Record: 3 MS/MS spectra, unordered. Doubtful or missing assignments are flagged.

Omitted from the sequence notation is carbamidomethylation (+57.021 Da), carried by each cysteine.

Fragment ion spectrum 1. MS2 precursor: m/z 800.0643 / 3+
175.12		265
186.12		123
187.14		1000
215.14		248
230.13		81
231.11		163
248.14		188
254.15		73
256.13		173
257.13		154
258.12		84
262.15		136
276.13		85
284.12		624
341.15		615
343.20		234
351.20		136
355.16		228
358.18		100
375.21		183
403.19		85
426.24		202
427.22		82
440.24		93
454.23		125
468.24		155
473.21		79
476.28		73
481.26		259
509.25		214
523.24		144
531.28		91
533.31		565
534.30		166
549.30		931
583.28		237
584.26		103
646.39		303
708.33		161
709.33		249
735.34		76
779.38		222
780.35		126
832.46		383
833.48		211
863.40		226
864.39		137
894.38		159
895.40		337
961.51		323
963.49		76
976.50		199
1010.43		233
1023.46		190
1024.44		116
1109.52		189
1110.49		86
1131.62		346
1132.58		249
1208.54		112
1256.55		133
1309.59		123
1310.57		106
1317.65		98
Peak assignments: 175.12: y1 +R; 708.33: y6; 779.38: y7 +A; 1023.46: y9 +ED; 1309.59: y12 +TGK; 509.25: b4; 735.34: b6 +PE; 863.40: b7 +Q; 976.50: b8 +L; 355.16: b3-NH3; 481.26: a4
Top candidate: Q(-nh3)LFHPEQLITGKEDAANNYAR
Confidence in the match: less likely
Precursor neutral mass: 2397.171 Da

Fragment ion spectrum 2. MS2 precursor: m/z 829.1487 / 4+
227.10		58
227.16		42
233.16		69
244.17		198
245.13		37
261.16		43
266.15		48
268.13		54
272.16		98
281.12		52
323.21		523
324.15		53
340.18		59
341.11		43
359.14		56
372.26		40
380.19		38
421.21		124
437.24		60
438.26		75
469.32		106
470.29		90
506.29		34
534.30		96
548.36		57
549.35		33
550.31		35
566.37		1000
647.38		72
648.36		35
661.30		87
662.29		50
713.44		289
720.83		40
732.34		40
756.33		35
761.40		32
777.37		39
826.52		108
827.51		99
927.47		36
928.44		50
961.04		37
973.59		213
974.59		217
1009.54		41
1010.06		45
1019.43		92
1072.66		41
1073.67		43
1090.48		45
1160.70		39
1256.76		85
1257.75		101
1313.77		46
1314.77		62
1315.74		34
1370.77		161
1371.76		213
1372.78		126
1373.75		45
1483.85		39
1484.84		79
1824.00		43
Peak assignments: 244.17: y2 +PK; 372.26: y3 +K; 469.32: y4 +P; 566.37: y5 +P; 713.44: y6 +F; 826.52: y7 +L; 973.59: y8 +F; 1072.66: y9 +V; 1313.77: y12 +GPS; 380.19: b7^2; 266.15: int PAP; 323.21: int PPK; 974.59: y8 13C; 1073.67: y9 13C; 1314.77: y12 13C
Top candidate: ESKYGPPCPPCPAPEFEGGPSVFLFPPKPK
Confidence in the match: highly likely
Matched intensity: 49% | Cleavages seen: 10 of 29 | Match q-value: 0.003 | Precursor neutral mass: 3312.566 Da | Specificity: one end was not made by the enzyme

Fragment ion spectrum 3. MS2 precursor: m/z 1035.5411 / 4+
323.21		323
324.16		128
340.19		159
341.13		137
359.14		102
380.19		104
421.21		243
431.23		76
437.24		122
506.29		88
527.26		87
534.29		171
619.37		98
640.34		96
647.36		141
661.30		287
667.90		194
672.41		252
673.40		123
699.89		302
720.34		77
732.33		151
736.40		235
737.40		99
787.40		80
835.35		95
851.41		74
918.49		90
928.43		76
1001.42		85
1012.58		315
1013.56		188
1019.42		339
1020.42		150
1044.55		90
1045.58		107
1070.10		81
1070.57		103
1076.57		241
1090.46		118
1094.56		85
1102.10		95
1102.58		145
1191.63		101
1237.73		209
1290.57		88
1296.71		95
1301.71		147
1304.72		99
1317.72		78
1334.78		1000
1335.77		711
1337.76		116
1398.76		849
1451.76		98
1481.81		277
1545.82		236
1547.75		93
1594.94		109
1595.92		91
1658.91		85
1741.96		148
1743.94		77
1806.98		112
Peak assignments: 736.40: y6; 851.41: y7 +D; 1076.57: y9 +PK; 1301.71: y11 +PK; 1398.76: y12 +P; 699.89: y12^2; 1545.82: y13 +F; 1658.91: y14 +I; 1102.10: y20^2; 1290.57: b12; 1070.10: y20-CH4SO^2; 534.29: int PPPEL
Top candidate: TVAPSTCSKPTCPPPELLGGPSVFIFPPKPKDTLM(ox)ISR
Confidence in the match: about even
Precursor neutral mass: 4138.135 Da

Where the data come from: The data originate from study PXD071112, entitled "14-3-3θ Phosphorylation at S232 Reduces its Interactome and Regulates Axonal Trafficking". The specimen is from Mus musculus. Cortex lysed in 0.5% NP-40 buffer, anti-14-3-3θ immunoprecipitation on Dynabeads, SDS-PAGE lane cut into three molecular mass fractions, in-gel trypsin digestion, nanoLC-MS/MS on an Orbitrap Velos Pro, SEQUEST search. Proteins were cut into peptides with trypsin. Data were collected with HCD fragmentation on LTQ Orbitrap Velos.